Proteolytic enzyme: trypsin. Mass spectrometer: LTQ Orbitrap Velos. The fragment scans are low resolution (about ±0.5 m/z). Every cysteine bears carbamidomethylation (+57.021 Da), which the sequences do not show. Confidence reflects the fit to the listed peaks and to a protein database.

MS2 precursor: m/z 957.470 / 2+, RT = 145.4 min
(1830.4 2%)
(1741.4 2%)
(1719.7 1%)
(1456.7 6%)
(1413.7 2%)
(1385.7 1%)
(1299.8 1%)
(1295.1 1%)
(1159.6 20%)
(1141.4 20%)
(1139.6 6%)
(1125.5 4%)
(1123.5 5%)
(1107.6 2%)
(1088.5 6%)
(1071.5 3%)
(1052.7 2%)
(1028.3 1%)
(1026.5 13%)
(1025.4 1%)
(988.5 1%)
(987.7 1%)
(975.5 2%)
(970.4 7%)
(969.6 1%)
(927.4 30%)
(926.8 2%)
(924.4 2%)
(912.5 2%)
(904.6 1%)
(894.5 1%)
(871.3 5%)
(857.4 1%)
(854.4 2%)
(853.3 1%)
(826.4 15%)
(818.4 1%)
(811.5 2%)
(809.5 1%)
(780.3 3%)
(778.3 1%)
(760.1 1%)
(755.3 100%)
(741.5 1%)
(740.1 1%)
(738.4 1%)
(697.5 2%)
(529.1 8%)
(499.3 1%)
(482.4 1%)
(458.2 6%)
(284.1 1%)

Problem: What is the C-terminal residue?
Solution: R, arginine.

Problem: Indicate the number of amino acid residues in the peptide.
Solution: The peptide is 17 residues long.

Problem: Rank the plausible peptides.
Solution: DGLTNNCIVTAPEAPWR 0.99

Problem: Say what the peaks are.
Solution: y6 at 755.3, y8 at 927.4, b11 at 1159.6, b11-H2O at 1141.4, y7 at 826.4, y9 at 1026.5, y4 at 529.1, b9-NH3 at 970.4, b10 at 1088.5, y10 at 1139.6, b14 at 1456.7, y3 at 458.2, b8-NH3 at 871.3, b10-NH3 at 1071.5, y12 at 1413.7

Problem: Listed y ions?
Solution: y3, y4, y6, y7, y8, y9, y10 and y12.

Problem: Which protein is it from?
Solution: Flagellum targeting protein kharon1, putative (CGC20_19235, A0A3Q8IL75), residues 170 to 186; number of other genes with the same peptide: 1.